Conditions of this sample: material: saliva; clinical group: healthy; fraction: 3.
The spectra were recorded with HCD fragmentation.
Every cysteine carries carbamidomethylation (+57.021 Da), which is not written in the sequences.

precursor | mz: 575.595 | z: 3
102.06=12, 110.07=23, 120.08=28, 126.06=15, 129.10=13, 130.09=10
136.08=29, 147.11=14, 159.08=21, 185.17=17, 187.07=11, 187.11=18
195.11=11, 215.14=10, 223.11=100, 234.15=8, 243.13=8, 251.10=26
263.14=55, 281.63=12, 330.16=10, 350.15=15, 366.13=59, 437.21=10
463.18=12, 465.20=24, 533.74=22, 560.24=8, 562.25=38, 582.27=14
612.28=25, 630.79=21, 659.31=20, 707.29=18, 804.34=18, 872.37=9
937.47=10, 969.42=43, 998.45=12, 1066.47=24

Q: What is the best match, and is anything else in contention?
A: SYDVPPPPMEPDHPF
ID confidence: 99%

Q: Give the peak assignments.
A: 263.14: y2, 612.28: y5, 872.37: y7, 969.42: y8, 1066.47: y9, 533.74: y9^2+, 582.27: y10^2+, 630.79: y11^2+, 251.10: b2, 366.13: b3, 465.20: b4, 562.25: b5, 659.31: b6, 223.11: a2, 437.21: a4, 195.11: int(PP), 350.15: int(PDH), 707.29: int(PMEPDH), 102.06: Imm-E, 110.07: Imm-H, 120.08: Imm-F, 136.08: Imm-Y